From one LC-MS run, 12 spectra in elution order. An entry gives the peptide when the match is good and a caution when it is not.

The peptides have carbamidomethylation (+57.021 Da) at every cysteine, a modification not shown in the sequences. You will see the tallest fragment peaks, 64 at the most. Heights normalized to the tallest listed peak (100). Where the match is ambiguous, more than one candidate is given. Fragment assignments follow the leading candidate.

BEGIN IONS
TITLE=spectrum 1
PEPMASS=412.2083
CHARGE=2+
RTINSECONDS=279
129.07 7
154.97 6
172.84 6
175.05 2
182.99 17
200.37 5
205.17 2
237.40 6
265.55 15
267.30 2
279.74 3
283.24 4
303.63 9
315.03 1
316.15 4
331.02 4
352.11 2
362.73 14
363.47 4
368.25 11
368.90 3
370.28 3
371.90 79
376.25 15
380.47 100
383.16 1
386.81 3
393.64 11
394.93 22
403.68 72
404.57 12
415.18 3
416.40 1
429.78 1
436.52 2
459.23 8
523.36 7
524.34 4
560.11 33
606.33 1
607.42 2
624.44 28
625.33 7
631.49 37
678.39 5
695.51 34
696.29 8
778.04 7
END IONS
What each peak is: 182.99 -> b2-17; 200.37 -> b2; 283.24 -> b3-18; 370.28 -> b4-18; 403.68 -> precursor-18(2+); 436.52 -> y3; 523.36 -> y4; 624.44 -> y5; 625.33 -> y5 M+1; 631.49 -> b6-18; 678.39 -> y6-17; 695.51 -> y6
Assignment: KATSNM(+15.99)R, high

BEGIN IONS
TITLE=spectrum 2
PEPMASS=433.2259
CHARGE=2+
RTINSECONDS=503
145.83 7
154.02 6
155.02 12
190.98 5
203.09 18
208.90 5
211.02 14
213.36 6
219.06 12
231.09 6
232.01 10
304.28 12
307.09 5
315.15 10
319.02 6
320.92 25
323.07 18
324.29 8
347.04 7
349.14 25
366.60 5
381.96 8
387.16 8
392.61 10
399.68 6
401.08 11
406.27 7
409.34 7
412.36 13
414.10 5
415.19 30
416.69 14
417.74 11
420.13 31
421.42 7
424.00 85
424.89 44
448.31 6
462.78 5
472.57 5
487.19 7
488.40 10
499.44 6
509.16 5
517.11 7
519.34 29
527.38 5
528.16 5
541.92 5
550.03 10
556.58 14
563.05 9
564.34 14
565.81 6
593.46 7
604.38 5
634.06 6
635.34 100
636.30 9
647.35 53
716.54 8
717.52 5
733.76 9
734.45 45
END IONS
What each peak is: 190.98 -> a2; 219.06 -> b2; 231.09 -> y2-17; 347.04 -> b3; 349.14 -> y3; 401.08 -> b4-17; 424.00 -> precursor-18(2+); 448.31 -> y4; 519.34 -> y5; 647.35 -> y6; 734.45 -> y7
Assignment: MSQAVTTK, moderate

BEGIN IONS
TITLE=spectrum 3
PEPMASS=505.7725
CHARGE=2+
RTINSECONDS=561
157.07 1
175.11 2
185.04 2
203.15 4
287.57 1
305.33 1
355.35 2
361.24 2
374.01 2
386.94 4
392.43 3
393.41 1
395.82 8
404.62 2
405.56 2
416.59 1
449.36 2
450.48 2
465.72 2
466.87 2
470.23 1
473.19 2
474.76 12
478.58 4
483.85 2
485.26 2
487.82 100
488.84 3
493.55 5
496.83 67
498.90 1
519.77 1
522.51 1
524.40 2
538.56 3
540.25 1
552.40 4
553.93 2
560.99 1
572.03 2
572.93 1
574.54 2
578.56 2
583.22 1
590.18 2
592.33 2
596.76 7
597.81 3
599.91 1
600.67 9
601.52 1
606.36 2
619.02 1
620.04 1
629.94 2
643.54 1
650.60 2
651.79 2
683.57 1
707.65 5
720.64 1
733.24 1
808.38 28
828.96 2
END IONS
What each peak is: 203.15 -> b2; 392.43 -> y4; 395.82 -> y8-18(2+); 496.83 -> precursor-18(2+); 606.36 -> y6; 707.65 -> y7; 808.38 -> y8
Assignment: TTTTTISSAK, low

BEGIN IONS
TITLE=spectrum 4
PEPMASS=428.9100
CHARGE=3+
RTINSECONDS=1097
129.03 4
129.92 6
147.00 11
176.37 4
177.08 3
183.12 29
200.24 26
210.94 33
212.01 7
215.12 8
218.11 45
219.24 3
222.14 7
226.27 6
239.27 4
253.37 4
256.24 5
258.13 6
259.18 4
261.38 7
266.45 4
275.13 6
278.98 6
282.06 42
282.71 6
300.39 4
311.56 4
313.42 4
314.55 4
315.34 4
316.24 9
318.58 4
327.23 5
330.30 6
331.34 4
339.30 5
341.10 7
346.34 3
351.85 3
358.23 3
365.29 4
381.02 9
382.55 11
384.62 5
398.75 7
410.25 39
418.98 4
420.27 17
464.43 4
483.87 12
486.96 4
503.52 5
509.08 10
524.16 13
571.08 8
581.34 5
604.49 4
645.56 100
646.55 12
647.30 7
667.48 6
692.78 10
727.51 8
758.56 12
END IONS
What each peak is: no ion series assigned
Assignment: no peptide assigned

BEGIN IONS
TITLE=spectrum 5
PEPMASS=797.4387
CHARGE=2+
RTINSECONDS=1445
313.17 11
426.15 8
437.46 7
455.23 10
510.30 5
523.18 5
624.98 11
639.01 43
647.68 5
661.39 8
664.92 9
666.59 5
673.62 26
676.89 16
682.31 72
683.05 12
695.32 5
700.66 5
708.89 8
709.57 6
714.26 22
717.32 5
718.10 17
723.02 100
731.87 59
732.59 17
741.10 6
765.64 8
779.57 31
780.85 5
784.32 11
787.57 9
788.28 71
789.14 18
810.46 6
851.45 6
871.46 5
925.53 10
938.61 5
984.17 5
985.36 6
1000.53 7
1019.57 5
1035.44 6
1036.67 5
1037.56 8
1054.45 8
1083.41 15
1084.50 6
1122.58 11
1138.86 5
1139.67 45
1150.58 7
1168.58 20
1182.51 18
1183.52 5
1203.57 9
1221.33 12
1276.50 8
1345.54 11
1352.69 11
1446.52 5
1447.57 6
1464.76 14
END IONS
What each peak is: no ion series assigned
Assignment: no reliable match

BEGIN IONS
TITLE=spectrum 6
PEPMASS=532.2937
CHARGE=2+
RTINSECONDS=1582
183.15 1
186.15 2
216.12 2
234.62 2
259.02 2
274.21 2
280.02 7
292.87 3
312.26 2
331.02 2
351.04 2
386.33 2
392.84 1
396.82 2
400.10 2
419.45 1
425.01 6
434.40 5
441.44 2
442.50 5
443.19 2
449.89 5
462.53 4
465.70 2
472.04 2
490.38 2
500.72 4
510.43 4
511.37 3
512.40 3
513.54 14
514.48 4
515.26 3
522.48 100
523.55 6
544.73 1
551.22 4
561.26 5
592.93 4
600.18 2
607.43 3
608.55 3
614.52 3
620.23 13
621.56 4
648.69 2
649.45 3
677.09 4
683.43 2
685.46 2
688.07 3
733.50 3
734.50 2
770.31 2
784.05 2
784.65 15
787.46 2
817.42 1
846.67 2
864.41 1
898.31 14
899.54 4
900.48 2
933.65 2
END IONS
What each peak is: no ion series assigned
Assignment: unknown

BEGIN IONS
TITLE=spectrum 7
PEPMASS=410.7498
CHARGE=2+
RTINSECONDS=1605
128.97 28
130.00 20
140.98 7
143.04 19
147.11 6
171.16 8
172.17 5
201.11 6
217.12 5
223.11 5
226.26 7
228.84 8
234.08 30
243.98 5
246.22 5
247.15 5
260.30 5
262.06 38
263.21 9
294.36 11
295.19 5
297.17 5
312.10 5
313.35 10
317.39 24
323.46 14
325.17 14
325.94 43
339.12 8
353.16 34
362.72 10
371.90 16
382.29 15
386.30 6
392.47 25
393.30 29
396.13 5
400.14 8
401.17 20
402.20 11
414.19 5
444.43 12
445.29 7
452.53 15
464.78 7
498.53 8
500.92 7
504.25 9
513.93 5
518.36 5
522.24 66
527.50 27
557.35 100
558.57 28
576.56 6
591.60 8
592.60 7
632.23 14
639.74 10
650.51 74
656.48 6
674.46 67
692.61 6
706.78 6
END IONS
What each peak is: 143.04 -> a2; 147.11 -> y1; 171.16 -> b2; 262.06 -> y4(2+); 294.36 -> y2; 325.94 -> y5(2+); 382.29 -> y6(2+); 414.19 -> b4; 522.24 -> y4; 527.50 -> b5; 650.51 -> y5; 656.48 -> b6-18; 674.46 -> b6
Assignment: GLKDLFK, high

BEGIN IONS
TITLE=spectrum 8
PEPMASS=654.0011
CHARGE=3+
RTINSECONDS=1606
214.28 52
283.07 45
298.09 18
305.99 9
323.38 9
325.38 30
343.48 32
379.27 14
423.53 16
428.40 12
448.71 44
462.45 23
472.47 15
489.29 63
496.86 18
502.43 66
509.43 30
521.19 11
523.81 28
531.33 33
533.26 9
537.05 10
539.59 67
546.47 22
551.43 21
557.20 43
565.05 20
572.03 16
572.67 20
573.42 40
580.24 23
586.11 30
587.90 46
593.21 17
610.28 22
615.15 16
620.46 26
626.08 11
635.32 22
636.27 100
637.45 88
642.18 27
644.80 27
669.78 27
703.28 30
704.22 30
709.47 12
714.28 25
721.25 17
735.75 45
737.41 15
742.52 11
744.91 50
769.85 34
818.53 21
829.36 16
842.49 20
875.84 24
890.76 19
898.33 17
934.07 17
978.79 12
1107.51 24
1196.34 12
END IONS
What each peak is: no ion series assigned
Assignment: not identified

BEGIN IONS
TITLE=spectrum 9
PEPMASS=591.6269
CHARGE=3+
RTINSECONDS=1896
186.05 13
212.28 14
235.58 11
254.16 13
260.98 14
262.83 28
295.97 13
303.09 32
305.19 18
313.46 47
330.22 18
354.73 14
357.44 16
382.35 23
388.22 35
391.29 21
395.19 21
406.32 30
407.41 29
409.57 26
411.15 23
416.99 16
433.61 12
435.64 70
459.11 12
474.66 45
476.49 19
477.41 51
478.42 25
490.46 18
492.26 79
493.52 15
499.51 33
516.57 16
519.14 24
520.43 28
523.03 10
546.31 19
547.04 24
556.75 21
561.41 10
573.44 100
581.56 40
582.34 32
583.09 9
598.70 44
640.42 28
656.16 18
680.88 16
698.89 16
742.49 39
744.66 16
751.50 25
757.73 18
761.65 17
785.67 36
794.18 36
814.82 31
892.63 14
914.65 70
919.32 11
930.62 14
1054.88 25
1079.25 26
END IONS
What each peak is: no ion series assigned
Assignment: no peptide assigned

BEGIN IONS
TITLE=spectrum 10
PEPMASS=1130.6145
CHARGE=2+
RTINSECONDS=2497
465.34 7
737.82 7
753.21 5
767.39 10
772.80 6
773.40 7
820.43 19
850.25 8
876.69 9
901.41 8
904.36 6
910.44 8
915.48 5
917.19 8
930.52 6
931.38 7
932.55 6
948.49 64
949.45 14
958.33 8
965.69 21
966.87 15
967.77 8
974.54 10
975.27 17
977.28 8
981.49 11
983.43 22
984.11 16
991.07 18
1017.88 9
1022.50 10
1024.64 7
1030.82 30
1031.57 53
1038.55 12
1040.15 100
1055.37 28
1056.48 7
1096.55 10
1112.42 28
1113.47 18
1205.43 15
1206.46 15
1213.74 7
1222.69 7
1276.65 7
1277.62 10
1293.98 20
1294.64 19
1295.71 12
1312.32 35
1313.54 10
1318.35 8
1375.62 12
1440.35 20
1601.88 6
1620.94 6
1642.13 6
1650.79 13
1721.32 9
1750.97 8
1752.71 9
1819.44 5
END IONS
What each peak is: no ion series assigned
Assignment: none found

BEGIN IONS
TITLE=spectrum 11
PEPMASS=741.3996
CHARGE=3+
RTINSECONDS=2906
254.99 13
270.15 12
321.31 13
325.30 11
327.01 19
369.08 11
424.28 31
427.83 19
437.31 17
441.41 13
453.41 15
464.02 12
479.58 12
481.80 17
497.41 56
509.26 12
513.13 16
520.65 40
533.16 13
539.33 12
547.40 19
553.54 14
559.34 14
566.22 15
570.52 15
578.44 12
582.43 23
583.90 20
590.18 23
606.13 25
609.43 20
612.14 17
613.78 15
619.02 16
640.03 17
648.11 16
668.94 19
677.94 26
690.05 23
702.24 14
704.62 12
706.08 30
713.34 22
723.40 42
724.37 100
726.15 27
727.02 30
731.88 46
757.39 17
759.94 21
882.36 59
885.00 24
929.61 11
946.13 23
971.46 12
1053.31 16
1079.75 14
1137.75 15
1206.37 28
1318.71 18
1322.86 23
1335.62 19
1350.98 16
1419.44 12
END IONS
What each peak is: no ion series assigned
Assignment: unassigned

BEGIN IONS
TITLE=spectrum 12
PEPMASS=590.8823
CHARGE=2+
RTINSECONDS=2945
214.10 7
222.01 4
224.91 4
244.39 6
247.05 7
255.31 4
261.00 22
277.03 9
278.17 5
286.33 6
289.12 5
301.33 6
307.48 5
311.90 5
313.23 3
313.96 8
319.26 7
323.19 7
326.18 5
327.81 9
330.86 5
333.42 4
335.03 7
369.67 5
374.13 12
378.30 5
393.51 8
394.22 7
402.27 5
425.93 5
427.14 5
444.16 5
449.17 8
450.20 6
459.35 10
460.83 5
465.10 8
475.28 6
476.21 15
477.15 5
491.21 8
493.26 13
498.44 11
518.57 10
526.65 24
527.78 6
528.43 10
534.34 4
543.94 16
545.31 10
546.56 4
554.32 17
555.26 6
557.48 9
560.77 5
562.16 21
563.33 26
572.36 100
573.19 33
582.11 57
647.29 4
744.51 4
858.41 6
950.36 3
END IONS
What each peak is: no ion series assigned
Assignment: not identified

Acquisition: The study covers Acetobacterium wieringae and Anaerotignum neopropionicum DSM 3847. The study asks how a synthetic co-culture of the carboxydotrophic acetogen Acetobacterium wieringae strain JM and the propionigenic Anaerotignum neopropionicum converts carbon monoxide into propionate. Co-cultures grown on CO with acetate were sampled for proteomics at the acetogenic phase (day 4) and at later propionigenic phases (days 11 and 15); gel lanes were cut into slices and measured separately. Enzymatic digestion was performed using trypsin. Fragmentation: CID; instrument: LTQ Orbitrap. Fragment tolerance: 0.5 m/z.